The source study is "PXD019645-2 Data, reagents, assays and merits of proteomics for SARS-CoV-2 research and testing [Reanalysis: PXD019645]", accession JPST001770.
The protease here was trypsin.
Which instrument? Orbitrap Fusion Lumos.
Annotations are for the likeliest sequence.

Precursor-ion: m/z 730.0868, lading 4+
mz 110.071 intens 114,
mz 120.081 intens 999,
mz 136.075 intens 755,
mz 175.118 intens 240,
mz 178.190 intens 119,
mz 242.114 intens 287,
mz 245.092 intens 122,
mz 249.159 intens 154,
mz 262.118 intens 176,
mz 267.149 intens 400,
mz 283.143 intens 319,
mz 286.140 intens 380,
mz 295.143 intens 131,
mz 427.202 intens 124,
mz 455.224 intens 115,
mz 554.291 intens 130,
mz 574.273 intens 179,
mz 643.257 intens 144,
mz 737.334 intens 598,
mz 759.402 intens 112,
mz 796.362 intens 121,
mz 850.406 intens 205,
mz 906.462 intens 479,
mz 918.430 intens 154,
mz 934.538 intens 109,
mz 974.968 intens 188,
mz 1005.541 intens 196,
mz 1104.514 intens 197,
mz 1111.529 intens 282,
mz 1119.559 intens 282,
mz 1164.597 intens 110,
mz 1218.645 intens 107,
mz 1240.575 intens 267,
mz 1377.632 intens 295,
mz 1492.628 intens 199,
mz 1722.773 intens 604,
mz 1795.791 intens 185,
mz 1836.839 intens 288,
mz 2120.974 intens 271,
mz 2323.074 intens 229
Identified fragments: 175.118 = y1, 427.202 = y3, 574.273 = y4, 737.334 = y5, 850.406 = y6, 1111.529 = y8, 1240.575 = y9, 1377.632 = y10, 796.362 = y12 2+, 1722.773 = y13, 918.430 = y14 2+, 974.968 = y15 2+, 2120.974 = y17, 1104.514 = y18 2+, 286.140 = b3, 262.118 = internal-FN, 110.071 = H immonium, 120.081 = F immonium, 136.075 = Y immonium
Shortlist: {"GDLYFNSGDLLMVDHENFIYFHDR": "99%"}
Modifications: none
Calculated monoisotopic mass: 2916.3177 Da
Explained intensity: 59%
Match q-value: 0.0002
Neutral mass: 2916.318 Da